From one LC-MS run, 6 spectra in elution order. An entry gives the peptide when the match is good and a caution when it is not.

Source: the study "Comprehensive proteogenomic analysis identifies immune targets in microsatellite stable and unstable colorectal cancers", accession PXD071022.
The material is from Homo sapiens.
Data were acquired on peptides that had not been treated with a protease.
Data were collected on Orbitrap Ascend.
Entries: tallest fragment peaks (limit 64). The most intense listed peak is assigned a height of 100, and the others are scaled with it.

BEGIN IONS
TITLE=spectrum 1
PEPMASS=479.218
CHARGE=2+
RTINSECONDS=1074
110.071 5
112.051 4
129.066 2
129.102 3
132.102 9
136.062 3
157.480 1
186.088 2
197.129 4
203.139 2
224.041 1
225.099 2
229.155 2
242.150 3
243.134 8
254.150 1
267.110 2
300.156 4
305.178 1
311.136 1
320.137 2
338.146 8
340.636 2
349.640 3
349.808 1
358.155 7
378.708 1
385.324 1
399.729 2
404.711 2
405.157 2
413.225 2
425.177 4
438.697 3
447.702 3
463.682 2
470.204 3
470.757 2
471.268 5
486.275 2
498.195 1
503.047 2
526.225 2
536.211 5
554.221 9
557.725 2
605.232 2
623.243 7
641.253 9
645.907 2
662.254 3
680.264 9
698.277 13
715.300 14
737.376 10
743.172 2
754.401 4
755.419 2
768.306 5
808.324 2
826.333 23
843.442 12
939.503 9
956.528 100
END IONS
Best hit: AEHSESGQL
P(correct): 0.99
Molecular formula: C38H60N12O17
Peak identities: {"110.071": "immonium H", "132.102": "y1", "242.150": "y2-H2O", "243.134": "y2-NH3", "300.156": "y3-NH3", "320.137": "b3-H2O", "338.146": "b3", "340.636": "b7-H2O(2+)", "349.640": "b7(2+)", "405.157": "b8-NH3(2+)", "425.177": "b4", "526.225": "a5", "536.211": "b5-H2O", "554.221": "b5", "623.243": "b6-H2O", "641.253": "b6", "680.264": "b7-H2O", "698.277": "b7", "808.324": "b8-H2O", "826.333": "b8"}

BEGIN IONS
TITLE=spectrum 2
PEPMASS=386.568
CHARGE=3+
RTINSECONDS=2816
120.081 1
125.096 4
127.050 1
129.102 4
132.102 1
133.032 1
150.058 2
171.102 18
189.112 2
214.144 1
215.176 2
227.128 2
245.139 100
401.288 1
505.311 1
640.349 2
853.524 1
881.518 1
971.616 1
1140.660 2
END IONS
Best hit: KEIEEKLRL
P(correct): 0.65
Also possible: none of these, 0.35
Peak identities: {"132.102": "y1", "401.288": "y3"}

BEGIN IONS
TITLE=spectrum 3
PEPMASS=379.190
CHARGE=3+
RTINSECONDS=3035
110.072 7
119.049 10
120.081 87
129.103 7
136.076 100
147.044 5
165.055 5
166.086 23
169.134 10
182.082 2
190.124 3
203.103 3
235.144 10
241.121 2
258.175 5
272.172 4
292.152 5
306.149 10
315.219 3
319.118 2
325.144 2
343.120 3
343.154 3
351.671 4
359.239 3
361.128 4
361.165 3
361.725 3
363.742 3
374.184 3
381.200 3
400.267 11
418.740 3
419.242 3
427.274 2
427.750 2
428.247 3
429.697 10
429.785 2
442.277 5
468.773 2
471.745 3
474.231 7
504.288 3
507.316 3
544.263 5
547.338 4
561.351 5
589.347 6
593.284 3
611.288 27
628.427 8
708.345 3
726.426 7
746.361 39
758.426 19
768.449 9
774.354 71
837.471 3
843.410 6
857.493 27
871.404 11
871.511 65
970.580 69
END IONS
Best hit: TESRHYPVF
P(correct): 0.95
Molecular formula: C52H74N14O15
Peak identities: {"110.072": "immonium H", "120.081": "immonium F", "136.076": "immonium Y", "166.086": "y1", "203.103": "a2", "306.149": "b5(2+)", "381.200": "int SRH", "474.231": "b4", "544.263": "int SRHY", "593.284": "b5-H2O", "611.288": "b5", "746.361": "a6", "774.354": "b6", "843.410": "a7", "871.404": "b7"}

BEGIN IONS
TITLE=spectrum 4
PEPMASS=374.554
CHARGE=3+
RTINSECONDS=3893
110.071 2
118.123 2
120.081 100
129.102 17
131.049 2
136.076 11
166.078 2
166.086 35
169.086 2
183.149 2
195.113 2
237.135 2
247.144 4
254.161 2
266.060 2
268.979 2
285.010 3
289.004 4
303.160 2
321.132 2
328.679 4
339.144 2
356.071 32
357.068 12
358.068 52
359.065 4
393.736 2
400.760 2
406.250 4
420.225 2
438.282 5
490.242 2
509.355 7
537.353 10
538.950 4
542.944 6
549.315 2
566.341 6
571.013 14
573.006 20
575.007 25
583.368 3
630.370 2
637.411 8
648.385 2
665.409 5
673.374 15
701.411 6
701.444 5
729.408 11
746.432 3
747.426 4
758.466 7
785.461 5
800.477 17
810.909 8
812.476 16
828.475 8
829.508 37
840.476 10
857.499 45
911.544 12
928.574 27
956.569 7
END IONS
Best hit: KYQPRIAVF
P(correct): 0.99
Molecular formula: C54H84N14O12
Peak identities: {"120.081": "immonium F", "136.076": "immonium Y", "166.086": "y1", "247.144": "y2-H2O", "328.679": "b5-NH3(2+)", "393.736": "b6(2+)", "420.225": "b3", "438.282": "int PRIA", "537.353": "int PRIAV", "673.374": "b5", "829.508": "a7", "840.476": "b7-NH3", "857.499": "b7", "928.574": "a8", "956.569": "b8"}

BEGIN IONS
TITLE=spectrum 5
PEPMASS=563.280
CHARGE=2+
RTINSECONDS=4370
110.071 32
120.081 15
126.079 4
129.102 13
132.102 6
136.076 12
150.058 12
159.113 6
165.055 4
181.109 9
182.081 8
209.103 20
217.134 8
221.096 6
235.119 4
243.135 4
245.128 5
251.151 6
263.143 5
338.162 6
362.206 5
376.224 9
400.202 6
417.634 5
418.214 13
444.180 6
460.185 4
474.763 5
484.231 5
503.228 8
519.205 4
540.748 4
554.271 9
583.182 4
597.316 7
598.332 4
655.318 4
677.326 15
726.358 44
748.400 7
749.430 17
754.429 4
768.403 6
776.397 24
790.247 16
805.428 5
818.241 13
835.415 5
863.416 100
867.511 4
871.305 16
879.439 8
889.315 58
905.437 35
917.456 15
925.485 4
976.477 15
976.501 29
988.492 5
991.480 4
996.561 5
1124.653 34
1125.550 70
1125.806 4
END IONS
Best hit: HAFQLEHIM
P(correct): 0.99
Molecular formula: C51H76N14O13S
Peak identities: {"110.071": "immonium H", "120.081": "immonium F", "150.058": "y1", "181.109": "a2", "209.103": "b2", "263.143": "y2", "338.162": "b3-H2O", "400.202": "y3", "484.231": "b4", "554.271": "prec-H2O(2+)", "597.316": "b5", "726.358": "b6", "863.416": "b7", "917.456": "y7", "976.501": "b8", "988.492": "y8", "1125.550": "prec"}
Likely interfering peptide: KELLQHPFL, charge 2, m/z 562.83; its peaks: y1 132.102, y3 376.224, b6 749.430, y6 754.429, y7 867.511

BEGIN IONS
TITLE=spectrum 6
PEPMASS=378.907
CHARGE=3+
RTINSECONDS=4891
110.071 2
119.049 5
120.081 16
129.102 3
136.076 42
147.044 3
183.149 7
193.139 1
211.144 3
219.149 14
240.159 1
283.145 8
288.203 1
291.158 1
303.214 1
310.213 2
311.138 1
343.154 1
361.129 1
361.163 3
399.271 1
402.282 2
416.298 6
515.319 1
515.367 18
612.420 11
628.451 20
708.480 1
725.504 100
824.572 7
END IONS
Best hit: YFVPLVKRL
P(correct): 0.99
Molecular formula: C57H91N13O11
Peak identities: {"120.081": "immonium F", "136.076": "immonium Y", "183.149": "int PL-CO", "211.144": "int PL", "283.145": "a2", "288.203": "y2", "310.213": "int VPL", "311.138": "b2", "399.271": "y3-NH3", "416.298": "y3", "515.367": "y4", "628.451": "y5", "708.480": "y6-NH3", "725.504": "y6", "824.572": "y7"}